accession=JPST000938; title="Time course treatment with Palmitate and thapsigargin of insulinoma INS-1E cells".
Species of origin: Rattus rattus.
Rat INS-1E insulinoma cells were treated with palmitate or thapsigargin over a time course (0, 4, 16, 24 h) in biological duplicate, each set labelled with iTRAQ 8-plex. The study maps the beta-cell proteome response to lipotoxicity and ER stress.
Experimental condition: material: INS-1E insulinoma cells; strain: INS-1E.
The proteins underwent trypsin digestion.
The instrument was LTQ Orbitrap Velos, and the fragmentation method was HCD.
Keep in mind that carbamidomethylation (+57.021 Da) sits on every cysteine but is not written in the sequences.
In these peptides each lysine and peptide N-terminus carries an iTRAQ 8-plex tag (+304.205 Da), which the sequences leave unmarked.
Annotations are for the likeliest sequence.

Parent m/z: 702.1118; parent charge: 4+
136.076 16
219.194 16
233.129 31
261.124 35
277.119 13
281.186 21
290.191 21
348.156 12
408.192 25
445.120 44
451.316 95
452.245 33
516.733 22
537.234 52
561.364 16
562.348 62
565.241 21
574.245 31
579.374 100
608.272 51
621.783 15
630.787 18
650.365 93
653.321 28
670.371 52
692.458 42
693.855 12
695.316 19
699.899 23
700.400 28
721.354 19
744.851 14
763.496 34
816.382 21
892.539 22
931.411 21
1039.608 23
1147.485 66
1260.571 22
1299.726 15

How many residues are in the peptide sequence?
The peptide is 18 residues long.

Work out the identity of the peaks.
| m/z | ion |
|---|---|
| 136.08 | imm(Y) |
| 233.13 | internal-PY-CO |
| 261.12 | internal-PY |
| 277.12 | internal-FE |
| 290.19 | y2++ |
| 348.16 | internal-FEA |
| 408.19 | internal-PYF |
| 451.32 | y1 |
| 452.25 | b1 |
| 537.23 | internal-PYFE |
| 561.36 | y2-H2O |
| 562.35 | y2-NH3 |
| 579.37 | y2 |
| 608.27 | internal-PYFEA |
| 650.37 | y8++ |
| 653.32 | b3 |
| 692.46 | y3 |
| 699.90 | y9++ |
| 700.40 | y9++ iso1 |
| 721.35 | internal-PYFEAI |
| 763.50 | y4 |
| 816.38 | b4 |
| 892.54 | y5 |
| 931.41 | b5 |
| 1039.61 | y6 |
| 1147.49 | b7 |
| 1260.57 | b8 |
| 1299.73 | y8 |

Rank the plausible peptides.
M(ox)SNYDTDLFVPYFEAIQK
Confidence: 99%

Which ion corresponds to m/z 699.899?
m/z 699.899 = y9++; the last 9 residues (VPYFEAIQK), charge 2+.

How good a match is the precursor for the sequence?
Calculated m/z 702.1121 implies an error of -0.4 ppm.